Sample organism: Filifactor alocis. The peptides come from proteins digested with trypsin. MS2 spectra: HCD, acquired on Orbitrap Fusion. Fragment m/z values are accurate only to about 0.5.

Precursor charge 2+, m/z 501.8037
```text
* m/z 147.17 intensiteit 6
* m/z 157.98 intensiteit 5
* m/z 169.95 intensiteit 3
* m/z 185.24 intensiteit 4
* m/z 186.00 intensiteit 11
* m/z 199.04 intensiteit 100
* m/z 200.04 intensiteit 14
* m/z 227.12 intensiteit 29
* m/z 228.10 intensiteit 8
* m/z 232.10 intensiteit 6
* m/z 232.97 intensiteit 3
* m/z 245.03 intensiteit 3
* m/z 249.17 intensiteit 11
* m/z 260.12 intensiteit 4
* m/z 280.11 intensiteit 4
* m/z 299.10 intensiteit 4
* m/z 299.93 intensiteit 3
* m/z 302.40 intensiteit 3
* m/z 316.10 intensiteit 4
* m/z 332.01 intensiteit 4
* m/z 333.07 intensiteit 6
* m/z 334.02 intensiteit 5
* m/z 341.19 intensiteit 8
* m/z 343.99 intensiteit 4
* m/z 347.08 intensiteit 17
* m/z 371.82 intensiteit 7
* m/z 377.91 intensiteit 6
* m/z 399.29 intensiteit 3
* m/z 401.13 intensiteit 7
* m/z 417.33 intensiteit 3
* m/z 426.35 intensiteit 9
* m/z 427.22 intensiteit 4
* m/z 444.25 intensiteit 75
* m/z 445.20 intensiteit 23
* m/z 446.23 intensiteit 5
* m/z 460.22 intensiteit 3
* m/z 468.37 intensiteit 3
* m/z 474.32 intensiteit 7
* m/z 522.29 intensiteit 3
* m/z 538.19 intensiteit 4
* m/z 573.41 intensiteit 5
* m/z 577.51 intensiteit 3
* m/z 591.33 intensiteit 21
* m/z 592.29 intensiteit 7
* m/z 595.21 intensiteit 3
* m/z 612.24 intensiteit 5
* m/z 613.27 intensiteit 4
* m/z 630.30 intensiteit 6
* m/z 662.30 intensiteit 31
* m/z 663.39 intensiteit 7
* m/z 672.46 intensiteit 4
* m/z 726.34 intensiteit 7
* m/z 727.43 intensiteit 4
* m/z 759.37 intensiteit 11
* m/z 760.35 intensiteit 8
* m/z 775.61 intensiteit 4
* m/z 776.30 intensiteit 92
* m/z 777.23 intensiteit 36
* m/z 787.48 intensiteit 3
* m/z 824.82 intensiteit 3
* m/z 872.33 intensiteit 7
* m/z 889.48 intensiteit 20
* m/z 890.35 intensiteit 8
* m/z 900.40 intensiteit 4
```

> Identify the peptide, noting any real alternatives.
LLNAFPSLK
Reliability: secure, 99%

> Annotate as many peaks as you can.
147.17 is y1 +K, 260.12 is y2 +L, 347.08 is y3 +S, 444.25 is y4 +P, 591.33 is y5 +F, 662.30 is y6 +A, 776.30 is y7 +N, 889.48 is y8 +L, 227.12 is b2 +LL, 341.19 is b3 +N, 759.37 is y7-NH3, 726.34 is b7-NH3, 199.04 is a2, 445.20 is y4 M+1, 592.29 is y5 M+1, 663.39 is y6 M+1, 727.43 is b7-NH3 M+1, 777.23 is y7 M+1, 890.35 is y8 M+1

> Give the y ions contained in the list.
y1, y2, y3, y4, y5, y6, y7 and y8.